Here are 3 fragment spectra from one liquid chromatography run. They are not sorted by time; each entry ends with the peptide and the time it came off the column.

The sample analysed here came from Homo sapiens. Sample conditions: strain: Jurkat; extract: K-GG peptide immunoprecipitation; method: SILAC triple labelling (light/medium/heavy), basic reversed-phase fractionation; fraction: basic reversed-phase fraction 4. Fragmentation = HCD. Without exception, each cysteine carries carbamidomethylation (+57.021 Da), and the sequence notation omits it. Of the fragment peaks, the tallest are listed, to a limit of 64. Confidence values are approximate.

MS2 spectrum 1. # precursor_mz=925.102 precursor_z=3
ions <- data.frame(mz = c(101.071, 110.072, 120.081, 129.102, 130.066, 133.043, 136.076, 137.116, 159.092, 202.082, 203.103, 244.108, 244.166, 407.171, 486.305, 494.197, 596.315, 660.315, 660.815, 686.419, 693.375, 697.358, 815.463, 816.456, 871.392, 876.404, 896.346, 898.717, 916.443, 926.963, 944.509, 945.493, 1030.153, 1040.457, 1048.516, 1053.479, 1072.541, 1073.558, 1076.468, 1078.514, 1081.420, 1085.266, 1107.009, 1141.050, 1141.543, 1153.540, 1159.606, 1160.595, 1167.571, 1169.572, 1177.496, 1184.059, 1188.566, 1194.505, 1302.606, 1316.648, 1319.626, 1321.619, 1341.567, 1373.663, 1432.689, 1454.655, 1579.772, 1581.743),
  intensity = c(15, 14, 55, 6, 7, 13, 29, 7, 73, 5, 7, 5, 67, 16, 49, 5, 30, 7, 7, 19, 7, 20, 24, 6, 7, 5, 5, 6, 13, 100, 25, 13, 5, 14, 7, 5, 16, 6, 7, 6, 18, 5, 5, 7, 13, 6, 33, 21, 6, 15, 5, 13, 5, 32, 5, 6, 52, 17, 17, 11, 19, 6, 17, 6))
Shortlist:
1. YGWSADESGQIFICSQEESIKPKN: very strong, 99%
Assigned peaks:
imm. Q	101.071
imm. F	120.081
imm. C(cam)	133.043
imm. Y	136.076
imm. W	159.092
GW internal	244.108
b3	407.171
y4	486.305
b4	494.197
y11^2+	660.315
y11^2+ M+1	660.815
y6	686.419
y7	815.463
b8	896.346
y8	944.509
b10	1081.420
y10	1159.606
y21^2+	1184.059
b11	1194.505
y11-NH3	1302.606
y11	1319.626
b12	1341.567
b13	1454.655
y13	1579.772
RT (min): 58.8

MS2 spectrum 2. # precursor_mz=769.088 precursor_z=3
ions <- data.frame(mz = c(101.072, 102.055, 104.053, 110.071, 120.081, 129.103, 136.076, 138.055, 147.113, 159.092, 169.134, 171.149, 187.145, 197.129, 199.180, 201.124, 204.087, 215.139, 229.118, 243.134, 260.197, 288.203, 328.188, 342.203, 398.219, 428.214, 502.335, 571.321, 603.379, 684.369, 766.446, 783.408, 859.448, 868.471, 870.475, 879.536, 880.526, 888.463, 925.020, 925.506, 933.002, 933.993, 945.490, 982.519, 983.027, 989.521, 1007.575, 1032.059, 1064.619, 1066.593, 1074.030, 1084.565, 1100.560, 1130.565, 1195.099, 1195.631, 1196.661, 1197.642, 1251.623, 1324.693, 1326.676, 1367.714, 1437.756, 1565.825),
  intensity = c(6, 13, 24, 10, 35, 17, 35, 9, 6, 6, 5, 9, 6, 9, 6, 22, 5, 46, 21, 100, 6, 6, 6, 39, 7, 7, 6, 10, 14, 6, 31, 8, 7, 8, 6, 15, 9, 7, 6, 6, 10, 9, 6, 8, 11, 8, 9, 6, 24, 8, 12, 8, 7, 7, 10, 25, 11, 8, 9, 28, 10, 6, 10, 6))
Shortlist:
1. LEVVGLEGAIEMGQIYTKLKN: very strong, 99%
Assigned peaks:
imm. Q	101.072
imm. E	102.055
imm. M	104.053
imm. Y	136.076
EV-CO internal	201.124
a2	215.139
EV internal	229.118
b2	243.134
b3	342.203
y4	502.335
y5	603.379
y6	766.446
y14^2+	783.408
b9	868.471
y7	879.536
y17^2+	933.002
y18^2+	982.519
y18^2+ M+1	983.027
y8	1007.575
y19^2+	1032.059
y9	1064.619
y10	1195.631
y11	1324.693
y12	1437.756
y14	1565.825
RT (min): 79.3

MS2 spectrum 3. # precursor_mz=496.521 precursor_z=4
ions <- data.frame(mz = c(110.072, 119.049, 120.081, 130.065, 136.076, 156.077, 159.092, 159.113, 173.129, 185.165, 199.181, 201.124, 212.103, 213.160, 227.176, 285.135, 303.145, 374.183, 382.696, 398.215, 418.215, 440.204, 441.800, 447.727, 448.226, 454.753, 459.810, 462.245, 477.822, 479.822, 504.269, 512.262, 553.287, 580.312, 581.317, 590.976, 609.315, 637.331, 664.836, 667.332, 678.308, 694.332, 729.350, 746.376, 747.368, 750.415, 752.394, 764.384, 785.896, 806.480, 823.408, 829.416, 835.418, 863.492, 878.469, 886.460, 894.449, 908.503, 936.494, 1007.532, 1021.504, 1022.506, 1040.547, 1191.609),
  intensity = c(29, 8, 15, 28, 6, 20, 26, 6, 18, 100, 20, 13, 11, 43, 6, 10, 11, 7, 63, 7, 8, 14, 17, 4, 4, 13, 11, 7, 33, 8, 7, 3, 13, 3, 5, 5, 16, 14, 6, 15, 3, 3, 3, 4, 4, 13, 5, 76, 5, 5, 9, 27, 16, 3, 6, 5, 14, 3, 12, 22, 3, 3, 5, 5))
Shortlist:
1. VLLSLEHGLWAPNLHFH: very strong, 99%
Assigned peaks:
imm. H	110.072
imm. F	120.081
y1	156.077
imm. W	159.092
LS-CO internal	173.129
a2	185.165
LL-CO internal	199.181
LS internal	201.124
PN internal	212.103
b2	213.160
LL internal	227.176
y2-H2O	285.135
y2	303.145
y6-NH3^2+	374.183
y6^2+	382.696
y7^2+	418.215
y3	440.204
PNLH internal	462.245
NLHF internal	512.262
y4	553.287
y15^3+	590.976
PNLHF internal	609.315
y11^2+	664.836
y5	667.332
y12^2+	729.350
y6	764.384
y13^2+	785.896
y14^2+	829.416
y7	835.418
y8	1021.504
y8 M+1	1022.506
y10	1191.609
RT (min): 68.9